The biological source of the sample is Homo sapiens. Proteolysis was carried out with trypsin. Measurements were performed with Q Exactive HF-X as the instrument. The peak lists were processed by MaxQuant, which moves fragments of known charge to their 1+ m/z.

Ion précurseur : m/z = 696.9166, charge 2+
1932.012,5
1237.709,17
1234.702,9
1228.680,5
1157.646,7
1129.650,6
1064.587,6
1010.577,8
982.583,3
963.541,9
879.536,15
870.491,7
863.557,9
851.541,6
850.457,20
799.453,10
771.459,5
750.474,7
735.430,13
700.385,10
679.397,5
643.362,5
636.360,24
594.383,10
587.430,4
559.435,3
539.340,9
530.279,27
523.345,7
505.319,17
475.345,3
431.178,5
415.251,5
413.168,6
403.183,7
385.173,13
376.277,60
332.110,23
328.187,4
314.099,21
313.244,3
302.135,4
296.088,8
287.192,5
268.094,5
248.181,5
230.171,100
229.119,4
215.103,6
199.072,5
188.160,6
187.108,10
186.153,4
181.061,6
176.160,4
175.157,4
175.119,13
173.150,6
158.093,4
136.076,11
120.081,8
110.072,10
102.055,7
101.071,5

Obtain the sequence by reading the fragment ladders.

Precursor at m/z 696.9166 and 2+, hence neutral mass 1391.819 Da.

y ions in order from the C-terminus, measured from water plus a proton (19.018):
y1 376.277: +357.259 = K(+229.16)
y2 523.345: +147.068 = F
y3 594.383: +71.038 = A
y? 750.474: +156.091 = maybe R, or G + V; order not shown
y? 863.557: +113.083 = L/I
MH+ minus the last y ion: 529.27 = maybe H + Y, or N + W, after taking off the terminal +229.16; order not shown

We read the b series from the N-terminus, starting from a proton (1.007):
b1 287.192: +286.185 = G with the terminal +229.16
b2 415.251: +128.059 = Q
b3 530.279: +115.028 = D
b4 643.362: +113.083 = L/I
b5 700.385: +57.023 = G
b6 799.453: +99.068 = V
b7 870.491: +71.038 = A
Beyond the last b ion, up to the whole peptide (MH+, less water): 504.32 = maybe F + K(+229.16); order not shown

The matched peptide is [TMT6plex]-GQDLGVAFK[TMT6plex], calculated mass 1391.818 Da. The masses do not tell L from I, so that choice is not read from the ladders.

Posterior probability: 99%
Marked peaks:
immonium Q 101.071
immonium F 120.081
whole tag 230.171
b1 287.192
y1 376.277
b2 415.251
y2 523.345
b3 530.279
y3 594.383
b4 643.362
b5 700.385
y5 750.474
a6 771.459
b6 799.453
y6 863.557
b7 870.491